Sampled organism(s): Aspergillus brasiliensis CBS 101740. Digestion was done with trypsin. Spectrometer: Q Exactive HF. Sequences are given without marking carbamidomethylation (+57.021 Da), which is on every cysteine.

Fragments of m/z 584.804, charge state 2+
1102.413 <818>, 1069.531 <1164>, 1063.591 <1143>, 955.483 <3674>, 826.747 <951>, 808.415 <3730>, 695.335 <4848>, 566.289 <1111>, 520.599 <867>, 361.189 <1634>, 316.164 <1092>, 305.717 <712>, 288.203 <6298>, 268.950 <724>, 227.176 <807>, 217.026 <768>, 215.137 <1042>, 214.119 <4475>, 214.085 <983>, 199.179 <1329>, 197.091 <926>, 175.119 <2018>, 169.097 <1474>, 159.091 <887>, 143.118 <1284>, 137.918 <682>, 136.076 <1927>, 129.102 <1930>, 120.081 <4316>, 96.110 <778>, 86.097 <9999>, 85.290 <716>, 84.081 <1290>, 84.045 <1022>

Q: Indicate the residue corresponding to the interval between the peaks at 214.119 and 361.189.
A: Peak-to-peak difference 147.070; matches phenylalanine (F), residue mass 147.068.

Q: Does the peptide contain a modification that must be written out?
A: Nope.

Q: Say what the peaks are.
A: 175.119 [y1 +R]; 288.203 [y2 +L]; 566.289 [y4 +YD]; 695.335 [y5 +E]; 808.415 [y6 +I]; 955.483 [y7 +F]; 1069.531 [y8 +N]; 214.119 [b2 +VN]; 361.189 [b3 +F]; 197.091 [b2-NH3]; 84.045 [E-H2O immonium]; 86.097 [L/I immonium]; 120.081 [F immonium]; 136.076 [Y immonium]

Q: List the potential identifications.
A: VNFIEYDLR
Chance of being right: 99%